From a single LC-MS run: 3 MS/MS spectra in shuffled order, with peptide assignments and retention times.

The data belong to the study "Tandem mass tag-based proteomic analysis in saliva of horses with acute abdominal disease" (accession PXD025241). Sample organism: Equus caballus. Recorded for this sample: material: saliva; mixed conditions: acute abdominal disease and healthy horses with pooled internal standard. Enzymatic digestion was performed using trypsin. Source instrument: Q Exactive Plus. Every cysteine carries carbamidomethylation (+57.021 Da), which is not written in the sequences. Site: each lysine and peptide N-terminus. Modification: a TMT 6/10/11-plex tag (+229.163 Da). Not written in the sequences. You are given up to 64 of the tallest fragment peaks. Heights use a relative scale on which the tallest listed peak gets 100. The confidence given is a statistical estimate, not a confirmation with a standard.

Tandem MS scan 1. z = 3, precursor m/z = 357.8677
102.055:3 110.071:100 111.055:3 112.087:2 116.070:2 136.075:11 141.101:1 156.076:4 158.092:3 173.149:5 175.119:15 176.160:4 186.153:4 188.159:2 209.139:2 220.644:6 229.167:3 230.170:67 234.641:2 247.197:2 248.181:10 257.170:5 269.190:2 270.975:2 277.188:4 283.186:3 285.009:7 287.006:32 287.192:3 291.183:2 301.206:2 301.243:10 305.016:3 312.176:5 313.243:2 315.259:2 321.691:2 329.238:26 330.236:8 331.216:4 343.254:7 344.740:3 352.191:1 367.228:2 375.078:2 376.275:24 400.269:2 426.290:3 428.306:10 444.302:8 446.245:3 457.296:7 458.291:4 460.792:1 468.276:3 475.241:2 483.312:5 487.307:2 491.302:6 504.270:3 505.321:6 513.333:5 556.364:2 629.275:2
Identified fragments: 175.119 y1; 312.176 y2; 475.241 y3; 329.238 b1; 426.290 b2; 483.312 b3; 158.092 y1-NH3; 629.275 y5-NH3; 301.243 a1; 352.191 p-NH3 3+; 110.071 imm H; 112.087 imm R-NH3; 136.075 imm Y; 230.170 intact tag
Top candidate: VPGNYHR
Match confidence: 0.98
Competing matches: n/a
RT (min): 51.5

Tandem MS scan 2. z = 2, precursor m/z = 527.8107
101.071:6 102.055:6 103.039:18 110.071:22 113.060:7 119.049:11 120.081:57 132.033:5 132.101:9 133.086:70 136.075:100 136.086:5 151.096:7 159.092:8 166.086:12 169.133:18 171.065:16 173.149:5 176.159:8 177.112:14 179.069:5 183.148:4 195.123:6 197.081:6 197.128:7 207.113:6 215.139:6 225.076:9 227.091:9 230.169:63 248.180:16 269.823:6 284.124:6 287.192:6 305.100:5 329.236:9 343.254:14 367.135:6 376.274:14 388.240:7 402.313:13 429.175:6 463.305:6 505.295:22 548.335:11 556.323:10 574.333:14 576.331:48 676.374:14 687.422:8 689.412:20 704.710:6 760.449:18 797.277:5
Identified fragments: 132.101 y1; 505.295 b2; 576.331 b3; 689.412 b4; 760.449 b5; 548.335 a3; 101.071 imm Q; 120.081 imm F; 136.075 imm Y; 230.169 intact tag
Top candidate: FQAIAYL
Match confidence: 0.95
Competing matches: n/a
RT (min): 110.9

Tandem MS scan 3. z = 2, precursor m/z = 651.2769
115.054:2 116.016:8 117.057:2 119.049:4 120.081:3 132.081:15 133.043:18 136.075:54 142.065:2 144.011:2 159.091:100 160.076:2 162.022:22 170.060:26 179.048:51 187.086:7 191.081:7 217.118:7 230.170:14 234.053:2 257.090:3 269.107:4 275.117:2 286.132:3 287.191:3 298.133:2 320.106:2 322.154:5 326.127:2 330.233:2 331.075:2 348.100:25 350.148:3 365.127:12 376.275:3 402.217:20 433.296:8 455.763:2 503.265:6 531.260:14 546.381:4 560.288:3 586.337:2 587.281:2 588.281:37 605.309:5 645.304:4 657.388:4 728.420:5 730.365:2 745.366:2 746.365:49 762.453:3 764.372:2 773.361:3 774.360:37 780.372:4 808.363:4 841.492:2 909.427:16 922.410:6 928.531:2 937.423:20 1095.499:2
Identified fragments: 179.048 y1; 365.127 y2; 287.191 b1; 402.217 b2; 531.260 b3; 588.281 b4; 774.360 b5; 937.423 b6; 503.265 a3; 560.288 a4; 746.365 a5; 909.427 a6; 322.154 int(WY-CO); 350.148 int(WY); 133.043 imm C(cam); 136.075 imm Y; 159.091 imm W; 230.170 intact tag
Top candidate: GDEGWYWC
Match confidence: 0.99
Competing matches: n/a
RT (min): 104.3